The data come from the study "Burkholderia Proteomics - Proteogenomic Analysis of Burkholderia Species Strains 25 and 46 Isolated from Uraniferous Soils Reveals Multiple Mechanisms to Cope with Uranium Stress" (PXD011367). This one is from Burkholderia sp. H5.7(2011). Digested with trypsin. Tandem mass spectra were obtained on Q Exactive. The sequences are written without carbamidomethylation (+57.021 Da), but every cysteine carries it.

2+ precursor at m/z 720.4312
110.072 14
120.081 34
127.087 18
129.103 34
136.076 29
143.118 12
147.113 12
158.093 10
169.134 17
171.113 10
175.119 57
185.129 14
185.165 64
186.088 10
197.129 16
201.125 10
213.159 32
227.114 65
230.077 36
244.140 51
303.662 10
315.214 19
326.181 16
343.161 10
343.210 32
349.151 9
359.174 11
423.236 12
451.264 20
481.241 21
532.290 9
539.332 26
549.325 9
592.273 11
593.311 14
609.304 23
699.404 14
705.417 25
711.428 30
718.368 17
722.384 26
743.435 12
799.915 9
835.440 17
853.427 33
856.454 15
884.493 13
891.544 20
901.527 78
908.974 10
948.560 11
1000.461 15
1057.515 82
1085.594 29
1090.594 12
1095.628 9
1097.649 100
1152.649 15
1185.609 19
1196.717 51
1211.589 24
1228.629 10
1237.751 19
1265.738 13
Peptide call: SRVPVPVGVGFGIR
Certainty: 99%
Competing matches: n/a
Modifications: none
Chemical formula: C66H110N20O16
Error: +4.8 ppm
Intensity explained: 50%
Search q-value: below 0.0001
Measured neutral mass: 1438.848 Da
Fragment annotation: 175.119 = y1 +R; 901.527 = y9; 451.264 = y9++; 1097.649 = y11 +PV; 1196.717 = y12 +V; 244.140 = b2 +SR; 343.210 = b3 +V; 539.332 = b5 +PV; 891.544 = b9; 948.560 = b10 +G; 1095.628 = b11 +F; 1152.649 = b12 +G; 1265.738 = b13 +I; 158.093 = y1-NH3; 532.290 = y5-NH3; 884.493 = y9-NH3; 227.114 = b2-NH3; 326.181 = b3-NH3; 423.236 = b4-NH3; 315.214 = a3; 1237.751 = a13; 711.428 = parent-H2O++; 143.118 = internal GI-CO; 169.134 = internal VP-CO; 171.113 = internal GI; 197.129 = internal VP; 120.081 = imm. F